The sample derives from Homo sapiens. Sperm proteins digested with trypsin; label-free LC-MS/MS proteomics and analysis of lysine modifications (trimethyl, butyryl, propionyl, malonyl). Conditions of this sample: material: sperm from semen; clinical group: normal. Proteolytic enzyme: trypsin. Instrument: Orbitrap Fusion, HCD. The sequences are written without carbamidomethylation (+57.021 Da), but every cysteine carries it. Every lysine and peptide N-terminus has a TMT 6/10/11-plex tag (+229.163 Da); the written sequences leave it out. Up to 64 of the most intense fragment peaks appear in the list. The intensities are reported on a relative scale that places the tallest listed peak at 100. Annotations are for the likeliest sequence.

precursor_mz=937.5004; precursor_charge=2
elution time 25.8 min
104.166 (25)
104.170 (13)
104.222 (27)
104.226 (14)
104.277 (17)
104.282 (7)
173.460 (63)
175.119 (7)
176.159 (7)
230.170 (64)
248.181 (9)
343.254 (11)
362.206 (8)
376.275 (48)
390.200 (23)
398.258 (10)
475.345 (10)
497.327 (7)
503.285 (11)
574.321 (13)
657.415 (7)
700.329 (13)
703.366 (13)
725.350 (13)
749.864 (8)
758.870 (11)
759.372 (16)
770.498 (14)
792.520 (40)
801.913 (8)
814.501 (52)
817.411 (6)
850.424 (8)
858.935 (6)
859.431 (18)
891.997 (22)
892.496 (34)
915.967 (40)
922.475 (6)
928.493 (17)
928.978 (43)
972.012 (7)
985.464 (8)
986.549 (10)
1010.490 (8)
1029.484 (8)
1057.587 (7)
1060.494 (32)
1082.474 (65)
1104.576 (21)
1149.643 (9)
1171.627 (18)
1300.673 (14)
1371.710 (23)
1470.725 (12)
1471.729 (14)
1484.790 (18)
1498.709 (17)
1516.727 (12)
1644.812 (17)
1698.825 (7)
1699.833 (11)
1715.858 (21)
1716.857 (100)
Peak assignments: 376.275 y1, 475.345 y2, 792.520 y5, 986.549 y7, 1057.587 y8, 1171.627 y9, 1300.673 y10, 1371.710 y11, 1484.790 y12, 390.200 b1, 503.285 b2, 574.321 b3, 703.366 b4, 817.411 b5, 1082.474 b8, 1498.709 b12, 362.206 a1, 1470.725 a12, 928.493 precursor-H2O++, 928.978 precursor-NH3++, 230.170 whole tag, 1471.729 a12 13C
Peptide matches:
- CLAENAGDVAFVK + a sodium ion in place of a proton (+21.982 Da) (site open)	probable, 90%
Protein: Lactotransferrin (LTF, P02788) | Taxon: Homo sapiens | Measured neutral mass: 1872.986 Da